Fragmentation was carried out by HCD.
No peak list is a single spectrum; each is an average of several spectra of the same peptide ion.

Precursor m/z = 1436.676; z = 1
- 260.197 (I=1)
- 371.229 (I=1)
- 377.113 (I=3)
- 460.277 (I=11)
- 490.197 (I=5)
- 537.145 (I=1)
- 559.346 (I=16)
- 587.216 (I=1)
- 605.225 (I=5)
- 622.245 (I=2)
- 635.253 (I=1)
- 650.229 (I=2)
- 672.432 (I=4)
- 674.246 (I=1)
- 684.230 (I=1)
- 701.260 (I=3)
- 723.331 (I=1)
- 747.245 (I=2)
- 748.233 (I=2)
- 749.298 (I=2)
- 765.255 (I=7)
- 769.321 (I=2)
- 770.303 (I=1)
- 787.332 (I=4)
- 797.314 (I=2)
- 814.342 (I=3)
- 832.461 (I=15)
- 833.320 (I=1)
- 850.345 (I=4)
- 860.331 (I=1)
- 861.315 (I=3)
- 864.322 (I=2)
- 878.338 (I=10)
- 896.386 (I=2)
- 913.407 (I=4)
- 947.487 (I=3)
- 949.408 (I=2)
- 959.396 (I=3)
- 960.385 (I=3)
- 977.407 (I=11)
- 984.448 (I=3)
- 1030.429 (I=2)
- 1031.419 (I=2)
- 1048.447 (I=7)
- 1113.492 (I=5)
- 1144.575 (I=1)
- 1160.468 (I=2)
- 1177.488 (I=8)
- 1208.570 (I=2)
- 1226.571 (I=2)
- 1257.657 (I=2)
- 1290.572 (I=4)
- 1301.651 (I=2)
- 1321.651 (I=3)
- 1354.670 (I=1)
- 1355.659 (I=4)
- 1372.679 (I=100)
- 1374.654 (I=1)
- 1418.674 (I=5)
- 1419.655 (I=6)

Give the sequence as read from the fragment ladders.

With m/z 1436.676 and charge 1+, the precursor has a neutral mass of 1435.669 Da.

Stepping through the y ions from the C-terminus, beginning from water plus a proton (19.018):
y2 260.197: +241.179 = a gap that may be K + L/I (this step gives no order)
y4 460.277: +200.080 = a gap that may be A + E, or C + P (this step gives no order)
y5 559.346: +99.069 = V
y6 672.432: +113.086 = L/I
y(n) 832.461: +160.029 = a gap that may be C + G (this step gives no order)
y(n) 947.487: +115.026 = D
y(n) 1208.570: +261.083 = a gap that may be M(+15.99) + N (this step gives no order)
y(n) 1321.651: +113.081 = L/I
Delta (MH+ - last y): 115.02 = D

Reading the b ions from the N-terminus, with a proton (1.007) as the start:
b(n) 490.197: +489.190 = an unassigned stretch
b(n) 605.225: +115.028 = D
b(n) 765.255: +160.030 = a gap that may be C + G (this step gives no order)
b(n) 878.338: +113.083 = L/I
b(n) 977.407: +99.069 = V
b(n) 1048.447: +71.040 = A
b(n) 1177.488: +129.041 = E
b(n) 1290.572: +113.084 = L/I
MH+ less water exceeds the last b ion by 128.09, corresponding to K

Reading, N- to C-terminus: DL[261.083 Da]D[160.030 Da]LVAELK (unresolved stretches are given as masses). Any L could be I.

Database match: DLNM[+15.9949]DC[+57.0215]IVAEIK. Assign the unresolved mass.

- NM[+15.9949]: calculated 261.078, observed 261.083
- C[+57.0215]: calculated 160.031, observed 160.030
Whole peptide: calculated 1435.669 Da, measured 1435.669.

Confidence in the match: 99%
Peaks accounted for:
ion	m/z
y2	260.197
y4	460.277
y5	559.346
y6	672.432
y7	832.461
y8	947.487
y10	1208.570
y11	1321.651
b4	490.197
b5	605.225
b6	765.255
b7	878.338
b8	977.407
b9	1048.447
b10	1177.488
b11	1290.572
y3-H2O	371.229
y10-CH4SO	1144.575
y11-CH4SO	1257.657
b6-CH4SO	701.260
b6-H2O	747.245
b6-NH3	748.233
b7-CH4SO	814.342
b7-H2O	860.331
b7-NH3	861.315
b8-CH4SO	913.407
b8-H2O	959.396
b8-NH3	960.385
b9-CH4SO	984.448
b9-H2O	1030.429
b9-NH3	1031.419
b10-CH4SO	1113.492
b10-NH3	1160.468
b11-CH4SO	1226.571
a7	850.345
a8	949.408
p-CH4SO	1372.679
p-H2O	1418.674
p-NH3	1419.655
int. NM[+15.9949]D	377.113
int. NM[+15.9949]DC[+57.0215]	537.145